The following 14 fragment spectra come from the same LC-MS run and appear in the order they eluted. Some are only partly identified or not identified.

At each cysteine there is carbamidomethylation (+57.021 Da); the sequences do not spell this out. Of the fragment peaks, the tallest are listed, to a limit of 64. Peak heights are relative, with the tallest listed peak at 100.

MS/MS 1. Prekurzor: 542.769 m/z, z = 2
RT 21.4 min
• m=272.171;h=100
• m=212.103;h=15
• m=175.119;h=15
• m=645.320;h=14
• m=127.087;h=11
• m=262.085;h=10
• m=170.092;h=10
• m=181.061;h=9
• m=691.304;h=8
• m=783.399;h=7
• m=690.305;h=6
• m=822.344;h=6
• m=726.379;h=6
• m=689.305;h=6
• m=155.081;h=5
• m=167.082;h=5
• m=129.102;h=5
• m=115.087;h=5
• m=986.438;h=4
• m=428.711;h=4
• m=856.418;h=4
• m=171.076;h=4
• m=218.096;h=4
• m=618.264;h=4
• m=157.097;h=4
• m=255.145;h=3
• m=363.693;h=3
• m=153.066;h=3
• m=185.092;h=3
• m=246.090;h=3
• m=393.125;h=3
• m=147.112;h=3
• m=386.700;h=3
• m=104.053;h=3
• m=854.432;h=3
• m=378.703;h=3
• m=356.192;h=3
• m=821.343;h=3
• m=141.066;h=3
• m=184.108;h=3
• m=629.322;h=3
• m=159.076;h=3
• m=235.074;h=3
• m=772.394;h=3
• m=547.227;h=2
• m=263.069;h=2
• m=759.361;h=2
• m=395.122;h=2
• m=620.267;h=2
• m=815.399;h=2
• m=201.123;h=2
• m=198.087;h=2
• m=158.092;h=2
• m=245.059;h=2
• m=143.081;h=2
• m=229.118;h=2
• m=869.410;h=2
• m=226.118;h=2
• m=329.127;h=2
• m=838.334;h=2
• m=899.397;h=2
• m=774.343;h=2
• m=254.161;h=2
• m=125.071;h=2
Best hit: IDPNPADSQK
Confidence: about even, 60%
Not ruled out: something else, about even, 40%
Precursor neutral mass: 1083.523 Da
Fragment ions: 129.10: y(1)-H2O+ | 147.11: y(1)+ | 201.12: a(2)+ | 229.12: b(2)+ | 428.71: y(8)++ | 645.32: y(6)+ | 759.36: y(7)+ | 856.42: y(8)+
Likely co-fragmented peptide: NM(ox)MAACDPR, charge 2, m/z 541.22; its peaks: 175.12: y(1)+ | 262.09: b(2)+ | 272.17: y(2)+ | 393.13: b(3)+ | 547.23: y(4)+ | 618.26: y(5)+ | 689.31: y(6)+

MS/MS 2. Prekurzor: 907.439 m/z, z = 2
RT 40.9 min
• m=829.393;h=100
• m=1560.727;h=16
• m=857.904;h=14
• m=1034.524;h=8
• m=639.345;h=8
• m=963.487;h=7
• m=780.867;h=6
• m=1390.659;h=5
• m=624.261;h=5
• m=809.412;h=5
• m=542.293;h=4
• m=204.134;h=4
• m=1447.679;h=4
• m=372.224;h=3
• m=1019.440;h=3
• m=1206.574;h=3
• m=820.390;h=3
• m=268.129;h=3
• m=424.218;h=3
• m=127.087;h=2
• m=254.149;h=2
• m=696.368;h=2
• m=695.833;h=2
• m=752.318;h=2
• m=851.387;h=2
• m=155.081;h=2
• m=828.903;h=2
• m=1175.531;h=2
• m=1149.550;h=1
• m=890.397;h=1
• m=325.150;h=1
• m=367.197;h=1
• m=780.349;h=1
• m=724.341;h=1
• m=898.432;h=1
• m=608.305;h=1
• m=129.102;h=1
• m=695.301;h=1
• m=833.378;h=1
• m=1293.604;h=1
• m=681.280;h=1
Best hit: not identified
Precursor neutral mass: 1812.863 Da

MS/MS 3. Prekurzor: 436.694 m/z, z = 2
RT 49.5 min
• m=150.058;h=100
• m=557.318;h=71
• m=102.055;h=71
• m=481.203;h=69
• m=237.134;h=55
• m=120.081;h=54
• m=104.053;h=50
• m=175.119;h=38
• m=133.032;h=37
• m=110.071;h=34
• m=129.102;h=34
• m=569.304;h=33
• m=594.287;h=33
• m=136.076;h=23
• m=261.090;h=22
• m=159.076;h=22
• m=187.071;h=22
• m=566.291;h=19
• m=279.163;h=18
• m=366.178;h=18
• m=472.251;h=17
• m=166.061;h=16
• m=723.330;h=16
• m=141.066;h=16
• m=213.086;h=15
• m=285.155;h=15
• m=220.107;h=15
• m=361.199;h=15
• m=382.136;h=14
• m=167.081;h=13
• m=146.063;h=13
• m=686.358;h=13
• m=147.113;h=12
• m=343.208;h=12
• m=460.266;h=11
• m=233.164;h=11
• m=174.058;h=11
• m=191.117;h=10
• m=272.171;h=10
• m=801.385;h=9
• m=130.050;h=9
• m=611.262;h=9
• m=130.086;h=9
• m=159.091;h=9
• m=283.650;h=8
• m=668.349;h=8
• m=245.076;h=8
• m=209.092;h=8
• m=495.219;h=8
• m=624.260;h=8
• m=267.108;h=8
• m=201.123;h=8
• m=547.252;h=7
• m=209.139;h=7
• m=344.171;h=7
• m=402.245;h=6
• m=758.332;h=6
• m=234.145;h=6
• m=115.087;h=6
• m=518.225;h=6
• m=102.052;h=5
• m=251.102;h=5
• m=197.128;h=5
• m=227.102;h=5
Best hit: no peptide assigned
Precursor neutral mass: 871.373 Da

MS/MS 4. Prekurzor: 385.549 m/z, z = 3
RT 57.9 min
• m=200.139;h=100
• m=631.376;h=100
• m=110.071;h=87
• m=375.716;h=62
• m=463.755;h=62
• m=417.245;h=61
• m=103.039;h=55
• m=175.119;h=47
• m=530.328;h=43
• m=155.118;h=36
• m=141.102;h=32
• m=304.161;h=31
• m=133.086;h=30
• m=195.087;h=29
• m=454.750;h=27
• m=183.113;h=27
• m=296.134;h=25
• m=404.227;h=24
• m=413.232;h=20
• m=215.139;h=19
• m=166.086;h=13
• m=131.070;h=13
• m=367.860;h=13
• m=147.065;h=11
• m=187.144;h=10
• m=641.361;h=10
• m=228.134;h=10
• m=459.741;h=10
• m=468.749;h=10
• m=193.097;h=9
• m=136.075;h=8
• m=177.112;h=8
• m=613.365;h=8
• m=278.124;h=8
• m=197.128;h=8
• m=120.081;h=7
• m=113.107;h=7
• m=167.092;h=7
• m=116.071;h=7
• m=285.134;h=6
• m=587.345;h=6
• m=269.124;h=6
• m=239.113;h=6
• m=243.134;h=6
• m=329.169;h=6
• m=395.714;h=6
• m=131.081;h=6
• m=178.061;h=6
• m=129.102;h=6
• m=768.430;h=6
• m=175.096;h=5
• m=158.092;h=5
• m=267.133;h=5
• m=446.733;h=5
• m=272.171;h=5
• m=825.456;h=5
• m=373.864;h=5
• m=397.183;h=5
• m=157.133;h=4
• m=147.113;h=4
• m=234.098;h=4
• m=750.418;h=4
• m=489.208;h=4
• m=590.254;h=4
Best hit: no confident match
Precursor neutral mass: 1153.625 Da

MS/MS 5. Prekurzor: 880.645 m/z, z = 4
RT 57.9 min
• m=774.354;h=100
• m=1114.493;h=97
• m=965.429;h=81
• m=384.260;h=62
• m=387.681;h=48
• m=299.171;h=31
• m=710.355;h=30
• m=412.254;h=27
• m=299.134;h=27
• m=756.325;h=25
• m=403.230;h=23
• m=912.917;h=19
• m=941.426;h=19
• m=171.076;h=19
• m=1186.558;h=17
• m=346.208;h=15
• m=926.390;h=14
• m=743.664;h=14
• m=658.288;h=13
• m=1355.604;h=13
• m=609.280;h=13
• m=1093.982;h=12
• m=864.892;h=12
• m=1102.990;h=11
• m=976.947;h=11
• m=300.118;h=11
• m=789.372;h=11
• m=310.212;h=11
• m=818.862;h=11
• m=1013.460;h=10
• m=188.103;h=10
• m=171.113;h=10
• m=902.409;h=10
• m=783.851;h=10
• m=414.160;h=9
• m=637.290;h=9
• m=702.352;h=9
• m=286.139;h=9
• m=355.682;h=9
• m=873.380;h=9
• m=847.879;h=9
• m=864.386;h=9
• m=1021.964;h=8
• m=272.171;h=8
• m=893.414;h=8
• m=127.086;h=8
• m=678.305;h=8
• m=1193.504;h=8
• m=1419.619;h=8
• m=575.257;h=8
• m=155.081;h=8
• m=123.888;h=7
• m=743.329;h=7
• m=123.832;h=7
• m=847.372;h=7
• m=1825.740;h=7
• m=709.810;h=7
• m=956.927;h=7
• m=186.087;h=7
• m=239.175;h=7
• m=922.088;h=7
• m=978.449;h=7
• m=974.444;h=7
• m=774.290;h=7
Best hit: unknown
Precursor neutral mass: 3518.551 Da

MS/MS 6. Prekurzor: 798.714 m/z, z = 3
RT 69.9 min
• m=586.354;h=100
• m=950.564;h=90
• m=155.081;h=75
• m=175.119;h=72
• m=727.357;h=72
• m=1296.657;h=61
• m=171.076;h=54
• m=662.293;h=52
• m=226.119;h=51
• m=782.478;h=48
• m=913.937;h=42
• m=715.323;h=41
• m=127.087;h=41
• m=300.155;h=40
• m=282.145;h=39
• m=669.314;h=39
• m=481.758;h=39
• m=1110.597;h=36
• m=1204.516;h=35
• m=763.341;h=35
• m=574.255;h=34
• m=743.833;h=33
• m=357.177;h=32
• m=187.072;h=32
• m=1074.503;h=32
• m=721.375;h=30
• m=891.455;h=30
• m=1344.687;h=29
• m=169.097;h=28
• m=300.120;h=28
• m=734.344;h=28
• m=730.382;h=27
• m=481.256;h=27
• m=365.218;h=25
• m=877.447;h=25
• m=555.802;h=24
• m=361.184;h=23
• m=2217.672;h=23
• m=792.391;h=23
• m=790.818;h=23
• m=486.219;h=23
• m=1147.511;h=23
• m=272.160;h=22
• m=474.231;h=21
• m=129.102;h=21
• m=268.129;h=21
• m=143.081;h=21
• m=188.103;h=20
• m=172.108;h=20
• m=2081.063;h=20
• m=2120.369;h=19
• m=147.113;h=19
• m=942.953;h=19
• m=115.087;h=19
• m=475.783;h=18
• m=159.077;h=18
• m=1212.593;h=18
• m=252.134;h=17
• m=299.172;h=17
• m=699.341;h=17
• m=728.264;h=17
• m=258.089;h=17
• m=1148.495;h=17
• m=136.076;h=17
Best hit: no reliable match
Precursor neutral mass: 2393.120 Da

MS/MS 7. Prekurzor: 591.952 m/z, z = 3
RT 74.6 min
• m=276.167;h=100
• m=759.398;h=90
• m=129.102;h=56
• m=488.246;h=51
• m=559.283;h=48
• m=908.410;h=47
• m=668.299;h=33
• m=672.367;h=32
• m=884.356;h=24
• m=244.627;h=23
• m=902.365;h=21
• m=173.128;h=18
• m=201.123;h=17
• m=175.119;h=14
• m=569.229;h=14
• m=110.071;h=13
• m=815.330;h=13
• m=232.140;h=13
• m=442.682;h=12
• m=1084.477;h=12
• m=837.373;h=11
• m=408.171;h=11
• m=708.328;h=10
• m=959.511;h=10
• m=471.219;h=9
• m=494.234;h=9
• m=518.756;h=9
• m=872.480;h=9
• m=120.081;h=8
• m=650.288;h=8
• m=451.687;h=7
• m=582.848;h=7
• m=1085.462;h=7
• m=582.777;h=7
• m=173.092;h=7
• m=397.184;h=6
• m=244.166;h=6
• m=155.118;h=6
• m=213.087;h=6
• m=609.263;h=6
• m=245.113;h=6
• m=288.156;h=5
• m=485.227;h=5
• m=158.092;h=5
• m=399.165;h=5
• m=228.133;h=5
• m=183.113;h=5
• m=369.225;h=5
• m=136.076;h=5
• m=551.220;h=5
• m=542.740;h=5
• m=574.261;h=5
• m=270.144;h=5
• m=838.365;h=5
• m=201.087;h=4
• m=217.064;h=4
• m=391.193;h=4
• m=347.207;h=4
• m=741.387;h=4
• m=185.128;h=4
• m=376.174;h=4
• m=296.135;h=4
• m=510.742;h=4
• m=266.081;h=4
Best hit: no reliable match
Precursor neutral mass: 1772.834 Da

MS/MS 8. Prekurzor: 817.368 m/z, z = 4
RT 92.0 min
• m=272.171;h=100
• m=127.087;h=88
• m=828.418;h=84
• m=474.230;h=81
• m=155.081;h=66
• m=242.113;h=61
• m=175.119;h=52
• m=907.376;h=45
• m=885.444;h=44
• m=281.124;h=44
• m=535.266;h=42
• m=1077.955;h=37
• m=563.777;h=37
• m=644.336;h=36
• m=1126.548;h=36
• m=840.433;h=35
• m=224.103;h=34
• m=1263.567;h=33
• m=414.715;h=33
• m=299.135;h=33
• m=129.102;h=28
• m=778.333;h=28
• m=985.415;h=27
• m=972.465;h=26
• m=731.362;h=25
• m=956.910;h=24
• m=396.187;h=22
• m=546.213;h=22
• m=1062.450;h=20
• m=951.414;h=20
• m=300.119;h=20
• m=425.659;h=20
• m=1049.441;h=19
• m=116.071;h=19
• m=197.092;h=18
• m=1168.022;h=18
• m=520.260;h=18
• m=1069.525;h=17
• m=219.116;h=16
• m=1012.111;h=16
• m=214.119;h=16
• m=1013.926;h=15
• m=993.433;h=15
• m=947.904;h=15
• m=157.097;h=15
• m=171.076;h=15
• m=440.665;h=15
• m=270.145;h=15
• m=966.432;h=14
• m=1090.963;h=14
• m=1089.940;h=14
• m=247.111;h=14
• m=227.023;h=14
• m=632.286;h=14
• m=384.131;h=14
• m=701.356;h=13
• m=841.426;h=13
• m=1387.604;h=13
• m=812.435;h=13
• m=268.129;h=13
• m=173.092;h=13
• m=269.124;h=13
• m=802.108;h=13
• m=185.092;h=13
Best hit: unassigned
Precursor neutral mass: 3265.443 Da

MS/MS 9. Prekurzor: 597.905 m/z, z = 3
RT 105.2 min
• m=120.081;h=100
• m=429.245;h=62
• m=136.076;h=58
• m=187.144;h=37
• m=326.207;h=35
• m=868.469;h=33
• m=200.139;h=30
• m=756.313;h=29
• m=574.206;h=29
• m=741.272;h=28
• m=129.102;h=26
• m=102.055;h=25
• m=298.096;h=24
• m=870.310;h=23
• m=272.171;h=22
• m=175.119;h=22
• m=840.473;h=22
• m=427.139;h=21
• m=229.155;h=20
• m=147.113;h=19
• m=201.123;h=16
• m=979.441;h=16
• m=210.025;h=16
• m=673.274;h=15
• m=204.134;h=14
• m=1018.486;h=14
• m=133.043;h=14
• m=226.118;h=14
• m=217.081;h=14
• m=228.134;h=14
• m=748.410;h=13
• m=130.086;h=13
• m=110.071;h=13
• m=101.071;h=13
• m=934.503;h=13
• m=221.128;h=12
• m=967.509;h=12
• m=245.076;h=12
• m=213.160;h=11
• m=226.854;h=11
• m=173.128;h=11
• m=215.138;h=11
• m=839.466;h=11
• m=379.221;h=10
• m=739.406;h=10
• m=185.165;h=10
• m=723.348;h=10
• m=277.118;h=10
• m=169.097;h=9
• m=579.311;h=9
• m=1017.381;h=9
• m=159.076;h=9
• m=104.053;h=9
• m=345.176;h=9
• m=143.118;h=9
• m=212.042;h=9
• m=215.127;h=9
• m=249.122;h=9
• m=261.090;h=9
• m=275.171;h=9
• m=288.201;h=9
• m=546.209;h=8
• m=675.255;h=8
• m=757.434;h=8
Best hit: no confident match
Precursor neutral mass: 1790.693 Da

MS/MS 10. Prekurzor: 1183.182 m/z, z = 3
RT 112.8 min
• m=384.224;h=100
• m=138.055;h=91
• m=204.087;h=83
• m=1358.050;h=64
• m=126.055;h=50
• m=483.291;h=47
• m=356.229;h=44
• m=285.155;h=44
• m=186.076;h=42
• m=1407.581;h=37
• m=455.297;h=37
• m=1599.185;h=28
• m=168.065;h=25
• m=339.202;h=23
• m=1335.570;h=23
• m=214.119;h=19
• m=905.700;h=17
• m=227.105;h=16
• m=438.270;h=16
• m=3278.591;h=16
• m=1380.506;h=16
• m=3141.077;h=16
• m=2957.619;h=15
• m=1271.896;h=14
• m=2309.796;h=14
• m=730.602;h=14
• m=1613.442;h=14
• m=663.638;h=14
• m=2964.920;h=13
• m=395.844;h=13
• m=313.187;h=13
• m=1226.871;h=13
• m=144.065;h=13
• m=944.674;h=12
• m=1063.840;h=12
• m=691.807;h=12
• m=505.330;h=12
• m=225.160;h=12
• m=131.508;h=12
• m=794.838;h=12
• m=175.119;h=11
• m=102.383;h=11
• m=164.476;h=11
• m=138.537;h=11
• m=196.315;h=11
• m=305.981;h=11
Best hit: unknown
Precursor neutral mass: 3546.524 Da

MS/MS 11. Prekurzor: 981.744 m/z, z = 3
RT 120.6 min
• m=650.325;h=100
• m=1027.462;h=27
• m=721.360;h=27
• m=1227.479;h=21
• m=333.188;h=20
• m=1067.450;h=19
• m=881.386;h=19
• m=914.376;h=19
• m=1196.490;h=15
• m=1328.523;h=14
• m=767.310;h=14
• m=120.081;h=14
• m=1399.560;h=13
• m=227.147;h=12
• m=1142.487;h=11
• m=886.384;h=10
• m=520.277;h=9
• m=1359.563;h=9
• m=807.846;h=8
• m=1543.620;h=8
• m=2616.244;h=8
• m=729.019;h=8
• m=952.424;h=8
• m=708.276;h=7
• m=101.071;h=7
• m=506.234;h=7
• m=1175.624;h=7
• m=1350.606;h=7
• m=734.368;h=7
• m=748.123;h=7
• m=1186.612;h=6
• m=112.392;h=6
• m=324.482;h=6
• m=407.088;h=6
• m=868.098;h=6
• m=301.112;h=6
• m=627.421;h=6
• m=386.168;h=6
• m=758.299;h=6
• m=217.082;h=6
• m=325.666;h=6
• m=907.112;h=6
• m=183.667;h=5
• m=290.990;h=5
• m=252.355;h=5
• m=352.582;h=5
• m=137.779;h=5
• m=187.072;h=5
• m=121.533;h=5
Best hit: unidentified
Precursor neutral mass: 2942.210 Da

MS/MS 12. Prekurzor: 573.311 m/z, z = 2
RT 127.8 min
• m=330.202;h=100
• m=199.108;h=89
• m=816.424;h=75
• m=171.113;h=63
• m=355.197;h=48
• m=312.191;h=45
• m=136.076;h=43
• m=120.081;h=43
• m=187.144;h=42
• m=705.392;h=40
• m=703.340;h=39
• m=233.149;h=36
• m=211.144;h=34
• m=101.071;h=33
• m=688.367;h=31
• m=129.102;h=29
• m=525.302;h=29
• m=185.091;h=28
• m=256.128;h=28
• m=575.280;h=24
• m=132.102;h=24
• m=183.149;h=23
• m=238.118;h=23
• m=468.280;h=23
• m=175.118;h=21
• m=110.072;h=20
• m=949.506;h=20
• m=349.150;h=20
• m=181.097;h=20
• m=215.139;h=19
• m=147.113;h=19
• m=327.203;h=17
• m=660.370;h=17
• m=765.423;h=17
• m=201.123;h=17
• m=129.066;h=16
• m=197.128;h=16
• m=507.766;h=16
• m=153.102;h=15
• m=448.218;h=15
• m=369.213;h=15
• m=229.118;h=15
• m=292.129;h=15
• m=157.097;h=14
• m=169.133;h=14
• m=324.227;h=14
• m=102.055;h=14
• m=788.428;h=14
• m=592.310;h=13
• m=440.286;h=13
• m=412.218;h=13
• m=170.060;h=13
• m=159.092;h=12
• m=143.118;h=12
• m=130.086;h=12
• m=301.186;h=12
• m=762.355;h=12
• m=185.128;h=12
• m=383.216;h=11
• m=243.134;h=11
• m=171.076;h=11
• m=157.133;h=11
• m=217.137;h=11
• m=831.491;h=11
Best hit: GPAGTGKTETVK
Confidence: less likely, 25%
Not ruled out: something else, more likely than not, 75%
Precursor neutral mass: 1144.607 Da
Fragment ions: 102.06: imm. E | 129.10: y(1)-H2O+ | 130.09: y(1)-NH3+ | 147.11: y(1)+ | 330.20: y(3)-NH3+

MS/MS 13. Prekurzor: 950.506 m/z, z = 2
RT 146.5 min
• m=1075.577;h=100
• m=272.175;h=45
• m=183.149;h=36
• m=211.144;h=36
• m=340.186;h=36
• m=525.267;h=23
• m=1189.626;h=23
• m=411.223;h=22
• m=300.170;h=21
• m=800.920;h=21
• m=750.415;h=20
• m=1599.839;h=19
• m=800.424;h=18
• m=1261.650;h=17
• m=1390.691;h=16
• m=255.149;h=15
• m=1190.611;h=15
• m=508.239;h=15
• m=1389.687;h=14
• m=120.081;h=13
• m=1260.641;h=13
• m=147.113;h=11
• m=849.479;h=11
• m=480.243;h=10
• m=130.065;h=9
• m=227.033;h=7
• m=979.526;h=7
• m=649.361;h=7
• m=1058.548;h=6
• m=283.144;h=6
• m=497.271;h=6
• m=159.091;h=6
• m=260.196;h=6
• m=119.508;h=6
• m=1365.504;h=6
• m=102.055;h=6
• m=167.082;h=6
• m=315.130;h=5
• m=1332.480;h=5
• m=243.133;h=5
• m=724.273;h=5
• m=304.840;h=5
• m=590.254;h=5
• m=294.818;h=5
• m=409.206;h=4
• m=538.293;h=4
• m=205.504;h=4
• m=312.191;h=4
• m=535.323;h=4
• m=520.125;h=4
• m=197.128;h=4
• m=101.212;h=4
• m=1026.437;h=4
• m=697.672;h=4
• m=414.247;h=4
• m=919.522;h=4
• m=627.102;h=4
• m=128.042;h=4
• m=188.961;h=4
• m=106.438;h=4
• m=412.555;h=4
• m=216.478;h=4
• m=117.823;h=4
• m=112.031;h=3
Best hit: unknown
Precursor neutral mass: 1898.997 Da

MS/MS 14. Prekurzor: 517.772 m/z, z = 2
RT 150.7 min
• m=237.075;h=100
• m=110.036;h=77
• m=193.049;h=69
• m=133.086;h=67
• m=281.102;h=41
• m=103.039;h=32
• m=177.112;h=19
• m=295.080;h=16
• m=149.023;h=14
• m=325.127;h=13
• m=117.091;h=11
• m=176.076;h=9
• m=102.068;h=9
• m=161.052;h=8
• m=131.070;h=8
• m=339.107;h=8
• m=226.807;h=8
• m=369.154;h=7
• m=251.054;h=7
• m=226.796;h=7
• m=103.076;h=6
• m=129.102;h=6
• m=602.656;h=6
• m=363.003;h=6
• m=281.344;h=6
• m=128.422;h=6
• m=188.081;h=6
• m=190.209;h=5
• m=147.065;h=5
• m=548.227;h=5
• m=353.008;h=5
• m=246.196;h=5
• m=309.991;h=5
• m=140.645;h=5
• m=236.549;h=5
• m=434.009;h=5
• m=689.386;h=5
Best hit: unknown
Precursor neutral mass: 1033.529 Da

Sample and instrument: This one is from Homo sapiens. Conditions of this sample: material: brain; extract: sarkosyl-insoluble fraction; clinical group: Parkinson's disease; method: label-free LC-MS/MS, Q Exactive Plus. Digestion protease: trypsin. Precursor fragmentation: HCD.